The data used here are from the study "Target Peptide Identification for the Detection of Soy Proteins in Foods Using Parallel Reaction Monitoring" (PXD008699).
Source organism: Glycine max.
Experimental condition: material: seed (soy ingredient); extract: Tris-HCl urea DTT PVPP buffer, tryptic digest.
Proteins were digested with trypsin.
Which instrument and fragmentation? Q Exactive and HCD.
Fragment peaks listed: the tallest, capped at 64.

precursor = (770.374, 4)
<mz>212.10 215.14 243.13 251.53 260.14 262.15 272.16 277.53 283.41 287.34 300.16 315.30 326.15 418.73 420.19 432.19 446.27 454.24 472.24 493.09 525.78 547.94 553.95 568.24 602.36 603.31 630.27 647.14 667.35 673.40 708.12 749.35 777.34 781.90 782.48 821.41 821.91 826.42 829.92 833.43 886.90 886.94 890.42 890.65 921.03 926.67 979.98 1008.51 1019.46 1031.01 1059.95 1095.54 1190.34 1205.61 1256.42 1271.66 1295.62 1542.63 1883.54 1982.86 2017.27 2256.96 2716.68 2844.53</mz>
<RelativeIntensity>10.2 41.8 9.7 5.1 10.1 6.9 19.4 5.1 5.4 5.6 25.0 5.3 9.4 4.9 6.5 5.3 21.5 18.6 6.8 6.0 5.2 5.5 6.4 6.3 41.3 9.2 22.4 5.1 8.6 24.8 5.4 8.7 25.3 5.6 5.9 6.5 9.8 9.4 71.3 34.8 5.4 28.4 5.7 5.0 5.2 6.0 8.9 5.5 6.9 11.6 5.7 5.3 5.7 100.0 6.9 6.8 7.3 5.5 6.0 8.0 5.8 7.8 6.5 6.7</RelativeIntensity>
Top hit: [Carbamidomethyl]-IESEGGFIETWNPNNKPFQC[Carbamidomethyl]AGVALSR
Estimated probability: 0.55
Next best: IE[Carbamidomethyl]SEGGFIETWNPNNKPFQC[Carbamidomethyl]AGVALSR (0.10); something unlisted (0.35)
Localization is not certain.
Neutral mass: 3077.467 Da
Marked peaks for the leading candidate: {"212.10": "int(NP)", "215.14": "int(IE-CO)", "243.13": "int(IE)", "262.15": "y2+", "272.16": "a2+", "300.16": "b2+", "326.15": "int(NPN)", "446.27": "y4+", "454.24": "int(PNNK)", "472.24": "y9-H2O++", "602.36": "y6+", "603.31": "y11++", "630.27": "b6+", "667.35": "y12++", "673.40": "y7+", "749.35": "a7+", "777.34": "b7+", "821.41": "y15-NH3++", "821.91": "y15-NH3++ iso1", "829.92": "y15++", "833.43": "y8+", "886.94": "y16++", "890.42": "b8+", "979.98": "y17++", "1019.46": "b9+", "1205.61": "y11+"}